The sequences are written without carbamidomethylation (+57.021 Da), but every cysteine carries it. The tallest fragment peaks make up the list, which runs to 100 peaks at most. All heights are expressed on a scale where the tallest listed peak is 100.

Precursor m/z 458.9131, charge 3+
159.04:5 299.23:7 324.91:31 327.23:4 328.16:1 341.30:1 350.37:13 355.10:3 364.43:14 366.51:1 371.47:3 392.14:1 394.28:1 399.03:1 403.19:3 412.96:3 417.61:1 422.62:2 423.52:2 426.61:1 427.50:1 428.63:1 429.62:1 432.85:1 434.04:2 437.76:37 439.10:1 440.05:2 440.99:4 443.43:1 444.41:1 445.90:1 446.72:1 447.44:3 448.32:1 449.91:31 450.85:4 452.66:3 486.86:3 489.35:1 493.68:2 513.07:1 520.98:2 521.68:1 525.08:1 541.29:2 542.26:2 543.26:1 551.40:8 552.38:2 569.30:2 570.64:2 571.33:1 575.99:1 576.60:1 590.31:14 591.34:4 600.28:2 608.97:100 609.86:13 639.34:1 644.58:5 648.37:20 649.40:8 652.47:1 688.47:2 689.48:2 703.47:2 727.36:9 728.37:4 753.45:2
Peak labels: 648.37 is y(5)+; 486.86 is y(8)++; 608.97 is y(10)++; 644.58 is y(11)++; 159.04 is b(2)+; 403.19 is b(4)+; 727.36 is b(7)+; 364.43 is b(7)++; 412.96 is b(8)++; 324.91 is y(8)+++ or y(5)++; 551.40 is y(4)+ or y(9)++; 649.40 is y(5)+ iso1; 728.37 is b(7)+ iso1
Suggested sequence: SADEKPVPIQYK
Certainty: 0.99
Modifications: none | Theoretical neutral mass: 1373.7191 Da | Error: -1.2 ppm | Backbone bonds with an ion: 5 of 11 | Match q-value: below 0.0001 | Measured neutral mass: 1373.717 Da | Residues the ladder does not order: D3-E4, K5-V7, I9-K12

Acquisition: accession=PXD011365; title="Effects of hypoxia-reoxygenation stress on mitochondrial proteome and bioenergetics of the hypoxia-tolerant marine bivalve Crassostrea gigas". Organism(s): Magallana gigas. Sample conditions: material: gill mitochondria; extract: phosphoprotein-enriched mitochondrial proteins. Protein cleavage by trypsin. MS2 resolution: low (0.5 m/z tolerance).